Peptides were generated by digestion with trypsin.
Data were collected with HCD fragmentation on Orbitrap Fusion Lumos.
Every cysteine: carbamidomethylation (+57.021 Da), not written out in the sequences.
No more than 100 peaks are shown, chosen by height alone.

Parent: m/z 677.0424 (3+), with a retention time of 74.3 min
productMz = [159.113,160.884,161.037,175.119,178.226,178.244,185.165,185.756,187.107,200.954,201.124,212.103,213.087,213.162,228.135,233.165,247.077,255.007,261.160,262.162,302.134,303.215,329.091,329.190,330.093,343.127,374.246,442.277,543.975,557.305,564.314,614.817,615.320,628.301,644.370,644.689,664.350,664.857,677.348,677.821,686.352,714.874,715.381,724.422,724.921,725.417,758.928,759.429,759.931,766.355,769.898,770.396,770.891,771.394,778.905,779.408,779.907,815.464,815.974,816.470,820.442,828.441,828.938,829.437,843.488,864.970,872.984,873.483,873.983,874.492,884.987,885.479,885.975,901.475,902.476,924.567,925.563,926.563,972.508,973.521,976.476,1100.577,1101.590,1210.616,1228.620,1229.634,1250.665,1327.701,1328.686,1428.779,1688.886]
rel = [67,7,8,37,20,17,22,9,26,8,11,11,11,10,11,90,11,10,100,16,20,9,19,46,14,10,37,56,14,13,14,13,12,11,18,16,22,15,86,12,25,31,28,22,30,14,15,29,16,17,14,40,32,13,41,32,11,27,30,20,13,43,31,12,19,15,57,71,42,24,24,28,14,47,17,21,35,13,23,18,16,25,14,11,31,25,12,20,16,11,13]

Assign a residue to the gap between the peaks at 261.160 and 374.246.
Measured gap 113.086 versus residue mass 113.084: a match to leucine or isoleucine (L/I).

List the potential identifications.
#1 LFLVQTVQQASKEDIPGR, 99%

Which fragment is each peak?
175.119 = y1; 185.165 = internal LV-CO; 201.124 = internal TV; 213.162 = internal LV; 228.135 = internal VQ; 233.165 = a2; 261.160 = b2; 262.162 = b2 isotope; 329.190 = y3; 374.246 = b3; 442.277 = y4; 557.305 = y5; 614.817 = y11^2+; 615.320 = y11^2+ isotope; 664.350 = y12^2+; 664.857 = y12^2+ isotope; 686.352 = y6; 714.874 = y13^2+; 715.381 = y13^2+ isotope; 769.898 = y14-H2O^2+; 770.396 = y14-NH3^2+; 770.891 = y14-NH3^2+ isotope; 771.394 = y14-NH3^2+ 2nd isotope; 778.905 = y14^2+; 779.408 = y14^2+ isotope; 779.907 = y14^2+ 2nd isotope; 828.441 = y15^2+; 828.938 = y15^2+ isotope; 829.437 = y15^2+ 2nd isotope; 884.987 = y16^2+; 901.475 = y8; 902.476 = y8 isotope; 972.508 = y9; 1100.577 = y10; 1210.616 = y11-H2O; 1228.620 = y11; 1229.634 = y11 isotope; 1327.701 = y12

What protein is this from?
Latexin (Lxn, P70202), residues 31 to 48.

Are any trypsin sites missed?
The peptide has 1, after K12.

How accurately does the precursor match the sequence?
+2.5 ppm, based on a calculated m/z of 677.0407.